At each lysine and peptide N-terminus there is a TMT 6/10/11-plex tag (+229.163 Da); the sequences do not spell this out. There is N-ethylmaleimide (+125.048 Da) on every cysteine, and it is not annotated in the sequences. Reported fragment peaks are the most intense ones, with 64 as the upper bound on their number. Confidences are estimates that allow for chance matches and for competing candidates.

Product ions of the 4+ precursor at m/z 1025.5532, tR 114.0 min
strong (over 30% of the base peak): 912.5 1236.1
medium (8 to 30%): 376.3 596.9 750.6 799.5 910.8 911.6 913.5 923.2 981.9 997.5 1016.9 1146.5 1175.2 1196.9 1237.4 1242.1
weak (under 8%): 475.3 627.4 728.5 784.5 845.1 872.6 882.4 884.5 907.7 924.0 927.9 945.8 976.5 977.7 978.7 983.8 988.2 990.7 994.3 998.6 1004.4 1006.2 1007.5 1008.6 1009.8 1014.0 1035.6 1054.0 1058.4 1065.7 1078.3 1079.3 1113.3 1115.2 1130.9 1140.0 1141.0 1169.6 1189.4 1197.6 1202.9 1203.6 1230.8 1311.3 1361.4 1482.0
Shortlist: {"GQYQEKPPLPFTPGMEFSGAVLETGTDVSTVK isolated at M+1": "90%"}
PTMs: only the fixed ones
Molecular formula: C177[13C]12H296N39[15N]3O56S
Theoretical neutral mass: 4097.1640 Da
Matched intensity: 16%
Bonds covered: 12 of 31
Protein: Quinone oxidoreductase-like protein 2 (Cryzl2, Q3UNZ8)
Residues: 73-104
Measured neutral mass: 4098.184 Da (M+1 peak)
Residues the ladder does not order: G1-K6, P7-L9, G14-M15, E16-F17, S18-A20, V21-T24, G25-T30
Fragment annotation:
* 376.3 = y1 +K
* 475.3 = y2 +V
* 1035.6 = y8
* 1079.3 = y19++
* 596.9 = b6++
* 750.6 = b9++ +PPL
* 799.5 = b10++ +P
* 872.6 = b11++ +F
* 923.2 = b12++ +T
* 1065.7 = b15++ +PGM
* 1203.6 = b17++ +EF
* 1311.3 = b20++ +SGA

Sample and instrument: The sample was prepared from Mus musculus. Proteins were digested with trypsin. The instrument was LTQ Orbitrap Velos, and the fragmentation method was CID. Expect fragment mass errors of up to 0.5 m/z.